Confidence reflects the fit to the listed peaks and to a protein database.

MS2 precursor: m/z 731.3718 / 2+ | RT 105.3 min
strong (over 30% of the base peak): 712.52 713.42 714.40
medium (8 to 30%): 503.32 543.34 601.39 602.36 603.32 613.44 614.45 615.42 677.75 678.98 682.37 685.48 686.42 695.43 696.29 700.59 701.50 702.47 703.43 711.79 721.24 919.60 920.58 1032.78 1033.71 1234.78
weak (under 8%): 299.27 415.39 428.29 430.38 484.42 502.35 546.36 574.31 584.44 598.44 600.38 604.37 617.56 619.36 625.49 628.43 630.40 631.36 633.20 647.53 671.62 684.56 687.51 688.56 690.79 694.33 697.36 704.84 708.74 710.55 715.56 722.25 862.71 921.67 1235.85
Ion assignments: {"546.36": "y_4+", "647.53": "y_5+", "862.71": "y_7+", "919.60": "y_8+", "1032.78": "y_9+", "1234.78": "y_11+", "299.27": "b_3+", "430.38": "b_4+", "543.34": "b_5+", "600.38": "b_6+", "630.40": "y_5-NH3+", "710.55": "b_7-H2O+", "920.58": "y_8+ M+1", "1235.85": "y_11+ M+1"}
Top hit: VQAMLGQSTEELR - favoured

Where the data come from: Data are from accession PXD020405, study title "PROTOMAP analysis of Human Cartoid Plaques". The sample comes from Homo sapiens. The sample: material: carotid atherosclerotic plaque tissue; clinical group: carotid atherosclerosis; method: SDS-PAGE in-gel tryptic digest, label-free LC-MS/MS; fraction: gel band 15. The proteins were cleaved with trypsin. Note that fragmentation was by CID. Expect fragment mass errors of up to 0.5 m/z.